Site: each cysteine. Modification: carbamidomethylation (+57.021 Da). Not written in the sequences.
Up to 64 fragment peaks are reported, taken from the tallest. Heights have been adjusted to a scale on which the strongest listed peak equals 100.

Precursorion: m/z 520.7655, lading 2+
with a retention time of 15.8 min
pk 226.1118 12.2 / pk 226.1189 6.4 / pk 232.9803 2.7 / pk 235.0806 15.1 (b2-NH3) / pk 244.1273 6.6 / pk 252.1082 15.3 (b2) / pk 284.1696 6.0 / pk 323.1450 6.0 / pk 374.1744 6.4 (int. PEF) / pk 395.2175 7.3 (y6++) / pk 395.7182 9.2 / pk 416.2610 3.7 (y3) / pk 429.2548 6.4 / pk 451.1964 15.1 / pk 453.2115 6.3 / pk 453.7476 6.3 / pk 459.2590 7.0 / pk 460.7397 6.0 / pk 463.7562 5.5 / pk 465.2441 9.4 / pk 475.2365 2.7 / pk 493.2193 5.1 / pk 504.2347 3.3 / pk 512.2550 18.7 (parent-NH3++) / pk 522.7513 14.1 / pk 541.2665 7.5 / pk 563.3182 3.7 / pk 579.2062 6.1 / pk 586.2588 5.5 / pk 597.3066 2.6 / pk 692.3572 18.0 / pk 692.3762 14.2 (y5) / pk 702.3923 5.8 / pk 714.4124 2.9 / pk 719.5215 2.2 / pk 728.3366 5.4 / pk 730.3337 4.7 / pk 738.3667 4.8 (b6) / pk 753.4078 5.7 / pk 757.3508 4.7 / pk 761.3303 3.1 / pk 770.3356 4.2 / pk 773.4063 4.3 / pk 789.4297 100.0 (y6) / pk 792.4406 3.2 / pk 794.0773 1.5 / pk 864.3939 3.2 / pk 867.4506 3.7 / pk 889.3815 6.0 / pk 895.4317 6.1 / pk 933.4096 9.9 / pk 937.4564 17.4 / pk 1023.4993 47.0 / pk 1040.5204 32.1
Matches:
1) NHPEFIQR, fairly confident
PTMs: none; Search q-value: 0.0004; Observed mass: 1039.516 Da; Stretches of unproven order: N1-H2, E4-F5, Q7-R8

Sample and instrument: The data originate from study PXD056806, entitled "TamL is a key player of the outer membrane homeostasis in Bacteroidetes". Sample from Flavobacterium johnsoniae. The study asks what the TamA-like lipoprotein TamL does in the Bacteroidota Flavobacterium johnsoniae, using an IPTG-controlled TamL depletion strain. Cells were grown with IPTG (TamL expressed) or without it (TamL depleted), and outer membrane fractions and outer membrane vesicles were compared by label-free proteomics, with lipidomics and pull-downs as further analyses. Experimental condition: medium: CYE medium. Proteins were digested with trypsin. The instrument used was timsTOF Pro.